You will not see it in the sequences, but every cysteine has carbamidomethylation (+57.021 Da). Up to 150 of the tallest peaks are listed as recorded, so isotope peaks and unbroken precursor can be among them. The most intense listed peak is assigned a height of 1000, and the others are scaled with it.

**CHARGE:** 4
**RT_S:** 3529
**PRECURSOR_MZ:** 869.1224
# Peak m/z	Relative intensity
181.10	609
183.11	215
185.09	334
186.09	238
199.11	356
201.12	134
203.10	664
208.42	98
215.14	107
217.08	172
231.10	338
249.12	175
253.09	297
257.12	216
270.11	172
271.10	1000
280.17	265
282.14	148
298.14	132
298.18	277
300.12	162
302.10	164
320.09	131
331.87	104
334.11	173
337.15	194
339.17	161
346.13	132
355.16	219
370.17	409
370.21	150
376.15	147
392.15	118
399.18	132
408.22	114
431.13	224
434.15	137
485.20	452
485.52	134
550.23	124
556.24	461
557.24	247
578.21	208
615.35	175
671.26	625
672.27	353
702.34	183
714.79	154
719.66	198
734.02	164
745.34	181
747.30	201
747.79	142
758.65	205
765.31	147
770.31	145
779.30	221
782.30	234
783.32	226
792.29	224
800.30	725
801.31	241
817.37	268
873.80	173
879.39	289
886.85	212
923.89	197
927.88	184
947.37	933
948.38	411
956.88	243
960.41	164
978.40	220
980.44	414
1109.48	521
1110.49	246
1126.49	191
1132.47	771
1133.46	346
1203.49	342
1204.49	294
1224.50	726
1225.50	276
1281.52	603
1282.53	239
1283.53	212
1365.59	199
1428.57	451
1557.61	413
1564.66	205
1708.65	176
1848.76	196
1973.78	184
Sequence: TEDSIRDYEDGM(+15.99)EVDTTPTVAGQFEDADVDH [very strong]
Modified residues: oxidation on M12
Formula: C143H213N37O62S
Precursor error: +6.7 ppm
Matched intensity: 67%
Protein match: Methylosome subunit pICln (CLNS1A, P54105)
Location: 207-237
Species: Homo sapiens
Observed mass: 3472.460 Da
Order not shown by the fragments: T1-E2, S4-R6, V14-T17, P18-V20, A21-Q23, D30-H31
Annotated peaks: TP-H2O internal (181.10), SI-H2O internal (183.11), GQ internal (186.09), TP internal (199.11), SI internal (201.12), a2 (203.10), DT internal (217.08), b2 (231.10), y2-H2O (253.09), AGQ internal (257.12), y2 (271.10), PTV-H2O internal (280.17), PTV internal (298.18), EDG internal (302.10), DGM(+15.99) internal (320.09), GM(+15.99)E internal (334.11), b3 (346.13), y3 (370.17), M(+15.99)EV internal (376.15), y4 (485.20), y5 (556.24), y5 isotope (557.24), y6 (671.26), y6 isotope (672.27), b6 (702.34), b12(2+) (714.79), b13-H2O(2+) (770.31), b13(2+) (779.30), y7-H2O (782.30), y7 (800.30), y7 isotope (801.31), b7 (817.37), b16-H2O(2+) (927.88), y8 (947.37), y8 isotope (948.38), b17-H2O(2+) (978.40), b8 (980.44), b9 (1109.48), b9 isotope (1110.49), y11 (1203.49), y11 isotope (1204.49), b10 (1224.50), b10 isotope (1225.50), b11 (1281.52), b11 isotope (1282.53), b11 2nd isotope (1283.53), b12 (1428.57), b13 (1557.61), y28(2+) (1564.66), b17 (1973.78)

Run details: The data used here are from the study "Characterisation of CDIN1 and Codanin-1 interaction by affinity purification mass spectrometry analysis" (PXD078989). Sample origin: Homo sapiens. The enzyme used for digestion was trypsin. Mass spectrometer Q Exactive, fragmentation HCD.